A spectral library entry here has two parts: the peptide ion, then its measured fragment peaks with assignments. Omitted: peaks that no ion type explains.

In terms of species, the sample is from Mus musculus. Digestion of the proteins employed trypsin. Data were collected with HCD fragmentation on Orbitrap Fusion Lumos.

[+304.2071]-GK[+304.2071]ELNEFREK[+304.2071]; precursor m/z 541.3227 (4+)
- (120.08,14.8) [Imm-F]
- (246.16,7.1) [y3+++]
- (305.21,26.0) [tag ion]
- (397.77,9.5) [b2++]
- (442.27,100.0) [y4++]
- (451.32,29.0) [y1]
- (462.29,31.0) [b3++]
- (518.84,17.3) [b4++]
- (562.36,7.8) [y2-H2O]
- (575.86,27.9) [b5++]
- (580.36,23.6) [y2]
- (620.36,18.6) [y7++]
- (640.38,51.0) [b6++]
- (713.91,7.4) [b7++]
- (719.44,15.1) [y3-NH3]
Confidence: 0.99